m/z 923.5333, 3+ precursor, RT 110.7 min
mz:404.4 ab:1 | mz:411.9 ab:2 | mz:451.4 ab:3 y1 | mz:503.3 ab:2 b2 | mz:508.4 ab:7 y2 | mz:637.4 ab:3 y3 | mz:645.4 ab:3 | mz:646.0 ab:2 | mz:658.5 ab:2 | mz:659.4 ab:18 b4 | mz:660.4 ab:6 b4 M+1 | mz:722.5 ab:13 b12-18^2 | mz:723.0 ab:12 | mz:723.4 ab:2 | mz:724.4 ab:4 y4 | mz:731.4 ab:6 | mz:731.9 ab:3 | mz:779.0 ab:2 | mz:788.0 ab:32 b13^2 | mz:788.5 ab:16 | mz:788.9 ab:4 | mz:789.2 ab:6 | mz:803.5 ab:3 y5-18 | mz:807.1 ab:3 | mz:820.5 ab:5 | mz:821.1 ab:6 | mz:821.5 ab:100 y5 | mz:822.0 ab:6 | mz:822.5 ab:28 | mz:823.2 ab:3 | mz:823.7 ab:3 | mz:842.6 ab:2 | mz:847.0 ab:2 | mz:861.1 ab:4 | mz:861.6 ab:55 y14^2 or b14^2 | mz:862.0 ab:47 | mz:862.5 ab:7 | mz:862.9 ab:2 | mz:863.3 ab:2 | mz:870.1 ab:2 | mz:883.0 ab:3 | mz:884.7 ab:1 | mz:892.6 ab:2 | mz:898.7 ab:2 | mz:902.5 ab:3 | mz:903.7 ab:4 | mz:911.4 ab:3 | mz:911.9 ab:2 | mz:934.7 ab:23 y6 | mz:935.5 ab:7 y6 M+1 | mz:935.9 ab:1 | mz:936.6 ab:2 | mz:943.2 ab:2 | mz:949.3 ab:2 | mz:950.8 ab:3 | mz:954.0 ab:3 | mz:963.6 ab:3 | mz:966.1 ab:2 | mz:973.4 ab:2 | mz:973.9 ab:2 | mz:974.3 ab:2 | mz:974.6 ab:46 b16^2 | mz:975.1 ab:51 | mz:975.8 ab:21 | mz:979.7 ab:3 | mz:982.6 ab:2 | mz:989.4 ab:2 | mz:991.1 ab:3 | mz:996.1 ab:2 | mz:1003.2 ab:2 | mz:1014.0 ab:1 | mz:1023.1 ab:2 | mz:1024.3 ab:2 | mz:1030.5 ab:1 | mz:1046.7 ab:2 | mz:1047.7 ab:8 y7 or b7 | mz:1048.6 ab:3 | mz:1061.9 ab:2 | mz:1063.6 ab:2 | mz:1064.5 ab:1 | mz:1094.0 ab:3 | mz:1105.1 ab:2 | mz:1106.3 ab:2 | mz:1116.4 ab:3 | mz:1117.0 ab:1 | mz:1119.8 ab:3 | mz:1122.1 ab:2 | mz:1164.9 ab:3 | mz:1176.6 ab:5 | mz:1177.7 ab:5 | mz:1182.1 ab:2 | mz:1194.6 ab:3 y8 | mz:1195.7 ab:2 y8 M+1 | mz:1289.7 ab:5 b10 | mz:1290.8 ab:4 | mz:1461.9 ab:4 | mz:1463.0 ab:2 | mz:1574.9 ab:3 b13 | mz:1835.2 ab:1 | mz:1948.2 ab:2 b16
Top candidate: [TMTpro]-VVGVPYQGNATALFILPSEGK[TMTpro] [very high]
Theoretical neutral mass: 2767.5769 Da; Matched intensity: 49%; Bond coverage: 10 of 20; Measured neutral mass: 2767.578 Da; Residues whose order the peaks leave open: V1-V2, G3-V4, P5-A10, T11-L13, F14-I15

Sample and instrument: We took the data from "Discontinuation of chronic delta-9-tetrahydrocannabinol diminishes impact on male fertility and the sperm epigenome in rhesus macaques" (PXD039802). The sample was obtained from Macaca mulatta. Sample conditions: run type: fraction series; material: seminal fluid; mixed conditions: pre-THC, moderate THC, heavy THC and post-discontinuation samples plus pooled reference. Digestion of the proteins employed trypsin. The instrument used was Orbitrap Fusion. Low-resolution MS/MS; allow 0.5 m/z on fragment masses.